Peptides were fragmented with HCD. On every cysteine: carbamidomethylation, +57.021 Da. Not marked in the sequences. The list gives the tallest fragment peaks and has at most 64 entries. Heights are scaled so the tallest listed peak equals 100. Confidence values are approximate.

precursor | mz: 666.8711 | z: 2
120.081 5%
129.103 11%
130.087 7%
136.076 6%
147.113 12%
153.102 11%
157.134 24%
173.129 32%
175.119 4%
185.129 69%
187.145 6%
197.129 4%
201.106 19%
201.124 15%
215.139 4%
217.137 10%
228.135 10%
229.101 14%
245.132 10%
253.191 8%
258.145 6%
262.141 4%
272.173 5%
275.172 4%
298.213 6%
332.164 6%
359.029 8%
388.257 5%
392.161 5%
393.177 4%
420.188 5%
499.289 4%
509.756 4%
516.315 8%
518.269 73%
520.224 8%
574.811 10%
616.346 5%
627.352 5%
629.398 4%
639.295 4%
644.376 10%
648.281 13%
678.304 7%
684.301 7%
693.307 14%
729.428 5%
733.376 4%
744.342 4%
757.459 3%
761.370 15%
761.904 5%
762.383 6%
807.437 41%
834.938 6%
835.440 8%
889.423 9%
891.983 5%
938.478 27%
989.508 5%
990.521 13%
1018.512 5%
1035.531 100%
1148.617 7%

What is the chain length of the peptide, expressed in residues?
It contains 11 residues.

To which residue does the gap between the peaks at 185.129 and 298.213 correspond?
Gap: 113.084 | Match: leucine or isoleucine (L/I) | Residue mass: 113.084

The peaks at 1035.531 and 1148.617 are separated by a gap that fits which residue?
The match is leucine or isoleucine (L/I): gap 113.086, residue mass 113.084.

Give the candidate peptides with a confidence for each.
IALPMYQQLQK
ID confidence: 99%

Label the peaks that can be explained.
y1-H2O+ 129.103, y1-NH3+ 130.087, immonium Y 136.076, y1+ 147.113, a2+ 157.134, b2+ 185.129, int(PM-CO) 201.106, int(PM) 229.101, y2-NH3+ 258.145, y2+ 275.172, b3+ 298.213, y3+ 388.257, int(PMY) 392.161, int(YQQ) 420.188, y4-NH3+ 499.289, y8-NH3++ 509.756, y4+ 516.315, y8++ 518.269, int(PMYQ) 520.224, y9++ 574.811, y5-NH3+ 627.352, y5+ 644.376, int(PMYQQ) 648.281, int(PMYQQL) 761.370, y6+ 807.437, y7+ 938.478, y8-NH3+ 1018.512, y8+ 1035.531, y9+ 1148.617

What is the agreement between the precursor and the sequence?
Calculated m/z 666.8708 implies an error of +0.4 ppm.